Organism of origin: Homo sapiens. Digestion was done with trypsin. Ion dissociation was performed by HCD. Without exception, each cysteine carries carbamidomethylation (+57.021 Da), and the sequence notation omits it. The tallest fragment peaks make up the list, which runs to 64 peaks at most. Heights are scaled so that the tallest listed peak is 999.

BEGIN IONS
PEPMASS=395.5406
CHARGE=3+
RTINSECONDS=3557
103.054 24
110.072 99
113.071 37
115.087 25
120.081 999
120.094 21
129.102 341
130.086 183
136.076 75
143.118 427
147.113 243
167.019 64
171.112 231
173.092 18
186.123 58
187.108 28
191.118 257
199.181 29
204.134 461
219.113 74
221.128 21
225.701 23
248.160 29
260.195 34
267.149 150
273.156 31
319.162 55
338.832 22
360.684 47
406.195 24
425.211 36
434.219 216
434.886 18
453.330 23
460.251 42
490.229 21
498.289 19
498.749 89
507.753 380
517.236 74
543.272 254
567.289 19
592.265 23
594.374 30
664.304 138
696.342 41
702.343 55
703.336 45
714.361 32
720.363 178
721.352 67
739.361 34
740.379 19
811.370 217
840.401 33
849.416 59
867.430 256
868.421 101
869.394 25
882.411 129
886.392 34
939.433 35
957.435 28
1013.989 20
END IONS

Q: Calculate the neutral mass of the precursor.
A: Result 1183.600 Da; calc: (m/z − 1.00728) × 3.

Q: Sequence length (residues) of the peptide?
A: Its length is 11 residues.

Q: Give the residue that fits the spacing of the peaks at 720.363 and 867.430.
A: Taking the difference yields 147.067, in agreement with phenylalanine (F), residue mass 147.068.

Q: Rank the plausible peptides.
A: VAFFGRTSN[+0.9840]GK
Est. probability: 99%
Lower-ranked matches: -

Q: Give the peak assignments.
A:
| m/z | ion |
|---|---|
| 120.081 | imm F |
| 204.134 | y2 |
| 143.118 | a2 |
| 507.753 | y9²⁺ |
| 129.102 | y1-H2O |
| 191.118 | internal AF-CO |
| 867.430 | y8 |
| 543.272 | y10²⁺ |
| 147.113 | y1 |
| 171.112 | b2 |
| 434.219 | y8²⁺ |
| 130.086 | y1-NH3 |
| 720.363 | y7 |
| 498.749 | y9-H2O²⁺ |
| 219.113 | internal AF |
| 849.416 | b8-NH3 |
| 186.123 | y2-H2O |
| 319.162 | y3 |
| 360.684 | y7²⁺ |
| 703.336 | y7-NH3 |
| 425.211 | b8-NH3²⁺ |
| 187.108 | y2-NH3 |
| 406.195 | y4 |

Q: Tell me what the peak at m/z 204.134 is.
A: The ion observed at m/z 204.134 is y2. It represents the last 2 residues (GK), charge 1+.

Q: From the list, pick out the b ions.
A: b2.

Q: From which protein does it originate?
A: Mitofusin-2 (MFN2, O95140), residues 99 to 109.

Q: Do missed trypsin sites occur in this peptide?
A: Uncut after R6; total 1.